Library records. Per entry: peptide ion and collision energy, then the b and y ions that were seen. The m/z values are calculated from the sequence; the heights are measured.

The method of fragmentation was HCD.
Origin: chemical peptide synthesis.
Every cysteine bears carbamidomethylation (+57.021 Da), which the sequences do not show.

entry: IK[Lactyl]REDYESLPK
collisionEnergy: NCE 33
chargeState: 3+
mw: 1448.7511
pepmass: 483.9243
peaks:
- [147.113, 63, "y1"]
- [235.658, 2, "b3^2+"]
- [244.166, 100, "y2"]
- [300.179, 2, "b4^2+"]
- [314.207, 3, "b2"]
- [357.250, 5, "y3"]
- [357.693, 18, "b5^2+"]
- [439.224, 3, "b6^2+"]
- [444.282, 11, "y4"]
- [470.309, 2, "b3"]
- [503.746, 7, "b7^2+"]
- [547.262, 6, "b8^2+"]
- [568.783, 9, "y9^2+"]
- [573.324, 10, "y5"]
- [599.351, 3, "b4"]
- [668.841, 33, "y10^2+"]
- [714.378, 23, "b5"]
- [736.388, 12, "y6"]
- [877.441, 8, "b6"]
- [1006.484, 5, "b7"]
- [1093.516, 44, "b8"]
- [1206.600, 3, "b9"]

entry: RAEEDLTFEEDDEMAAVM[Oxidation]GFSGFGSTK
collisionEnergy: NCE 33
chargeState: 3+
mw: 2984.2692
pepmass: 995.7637
peaks:
- [147.113, 29, "y1"]
- [228.146, 7, "b2"]
- [248.160, 26, "y2"]
- [335.193, 18, "y3"]
- [392.214, 53, "y4"]
- [486.231, 9, "b4"]
- [539.282, 22, "y5"]
- [546.254, 9, "b9^2+"]
- [596.304, 43, "y6"]
- [601.258, 55, "b5"]
- [683.336, 58, "y7"]
- [714.342, 49, "b6"]
- [790.323, 24, "b13^2+"]
- [815.389, 80, "b7"]
- [830.404, 12, "y8"]
- [887.426, 100, "y9"]
- [962.458, 75, "b8"]
- [1034.461, 39, "y10"]
- [1091.500, 78, "b9"]
- [1133.530, 27, "y11"]
- [1204.567, 30, "y12"]
- [1220.543, 31, "b10"]
- [1275.604, 14, "y13"]
- [1335.570, 26, "b11"]
- [1450.597, 41, "b12"]
- [1579.639, 58, "b13"]
- [1710.680, 10, "b14"]

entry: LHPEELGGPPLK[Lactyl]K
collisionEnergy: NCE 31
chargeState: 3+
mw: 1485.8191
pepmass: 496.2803
peaks:
- [147.113, 82, "y1"]
- [251.150, 59, "b2"]
- [279.186, 8, "y4^2+"]
- [303.648, 2, "b5^2+"]
- [327.713, 85, "y5^2+"]
- [347.229, 43, "y2"]
- [356.224, 11, "y6^2+"]
- [417.211, 3, "b8^2+"]
- [460.313, 12, "y3"]
- [514.264, 1, "b10^2+"]
- [557.366, 100, "y4"]
- [606.288, 47, "b5"]
- [654.419, 43, "y5"]
- [711.440, 14, "y6"]
- [719.372, 12, "b6"]
- [768.461, 18, "y7"]
- [776.394, 15, "b7"]
- [833.415, 38, "b8"]
- [881.545, 1, "y8"]
- [1027.521, 1, "b10"]

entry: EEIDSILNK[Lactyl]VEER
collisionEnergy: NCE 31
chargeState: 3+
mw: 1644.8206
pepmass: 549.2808
peaks:
- [175.119, 24, "y1"]
- [217.106, 1, "y3^2+"]
- [259.092, 17, "b2"]
- [266.640, 1, "y4^2+"]
- [304.162, 19, "y2"]
- [366.698, 10, "y5^2+"]
- [372.177, 9, "b3"]
- [423.719, 6, "y6^2+"]
- [433.204, 57, "y3"]
- [480.261, 5, "y7^2+"]
- [487.203, 4, "b4"]
- [532.273, 100, "y4"]
- [536.803, 1, "y8^2+"]
- [557.785, 2, "b9^2+"]
- [574.235, 17, "b5"]
- [607.319, 1, "b10^2+"]
- [687.320, 5, "b6"]
- [694.375, 3, "y11^2+"]
- [732.389, 32, "y5"]
- [800.404, 5, "b7"]
- [846.432, 54, "y6"]
- [914.447, 3, "b8"]
- [959.516, 12, "y7"]
- [1072.600, 2, "y8"]
- [1114.563, 2, "b9"]
- [1159.632, 3, "y9"]
- [1274.659, 1, "y10"]

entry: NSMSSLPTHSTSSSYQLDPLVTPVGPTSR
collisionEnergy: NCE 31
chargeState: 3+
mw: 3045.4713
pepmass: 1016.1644
peaks:
- [175.119, 30, "y1"]
- [202.082, 9, "b2"]
- [259.140, 1, "y5^2+"]
- [262.151, 4, "y2"]
- [333.123, 17, "b3"]
- [357.201, 6, "y7^2+"]
- [407.725, 10, "y8^2+"]
- [420.155, 1, "b4"]
- [517.273, 26, "y5"]
- [562.327, 36, "y11^2+"]
- [616.341, 12, "y6"]
- [659.291, 1, "b13^2+"]
- [702.807, 2, "b14^2+"]
- [713.394, 79, "y7"]
- [717.324, 8, "b7"]
- [814.442, 100, "y8"]
- [848.368, 16, "b16^2+"]
- [904.910, 12, "b17^2+"]
- [913.510, 42, "y9"]
- [955.430, 9, "b9"]
- [962.423, 22, "b18^2+"]
- [1003.015, 2, "y19^2+"]
- [1010.949, 8, "b19^2+"]
- [1026.594, 18, "y10"]
- [1046.531, 1, "y20^2+"]
- [1067.491, 12, "b20^2+"]
- [1117.026, 6, "b21^2+"]
- [1123.647, 92, "y11"]
- [1143.510, 7, "b11"]
- [1165.585, 1, "y22^2+"]
- [1167.550, 18, "b22^2+"]
- [1238.674, 43, "y12"]
- [1317.574, 3, "b13"]
- [1351.758, 13, "y13"]
- [1357.685, 5, "y26^2+"]
- [1567.669, 10, "b15"]
- [1695.728, 3, "b16"]
- [1808.812, 1, "b17"]
- [1923.839, 1, "b18"]

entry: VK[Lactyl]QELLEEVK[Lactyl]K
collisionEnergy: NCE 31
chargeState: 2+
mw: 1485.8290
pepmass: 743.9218
peaks:
- [147.113, 27, "y1"]
- [300.192, 100, "b2"]
- [347.229, 46, "y2"]
- [428.250, 25, "b3"]
- [446.297, 20, "y3"]
- [465.779, 1, "y7^2+"]
- [557.293, 16, "b4"]
- [575.340, 25, "y4"]
- [670.377, 11, "b5"]
- [694.388, 15, "y10^2+"]
- [704.383, 35, "y5"]
- [783.461, 4, "b6"]
- [817.467, 43, "y6"]
- [930.551, 27, "y7"]
- [1059.593, 32, "y8"]
- [1140.615, 5, "b9"]
- [1187.652, 49, "y9"]
- [1387.768, 1, "y10"]

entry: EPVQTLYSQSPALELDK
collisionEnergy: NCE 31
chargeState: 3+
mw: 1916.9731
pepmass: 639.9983
peaks:
- [147.113, 41, "y1"]
- [227.103, 7, "b2"]
- [262.140, 22, "y2"]
- [309.179, 4, "y5^2+"]
- [375.224, 28, "y3"]
- [393.224, 90, "y7^2+"]
- [454.230, 3, "b4"]
- [504.266, 38, "y4"]
- [555.277, 22, "b5"]
- [617.350, 42, "y5"]
- [668.361, 36, "b6"]
- [688.388, 15, "y6"]
- [785.440, 100, "y7"]
- [831.425, 33, "b7"]
- [872.472, 88, "y8"]
- [918.457, 4, "b8"]
- [1000.531, 8, "y9"]
- [1046.515, 6, "b9"]
- [1087.563, 11, "y10"]
- [1250.626, 3, "y11"]
- [1301.637, 1, "b12"]

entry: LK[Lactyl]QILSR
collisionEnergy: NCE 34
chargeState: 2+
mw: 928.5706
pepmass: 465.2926
peaks:
- [175.119, 40, "y1"]
- [262.151, 12, "y2"]
- [314.207, 24, "b2"]
- [375.235, 60, "y3"]
- [408.751, 5, "y6^2+"]
- [442.266, 8, "b3"]
- [488.319, 27, "y4"]
- [616.378, 100, "y5"]
- [816.494, 36, "y6"]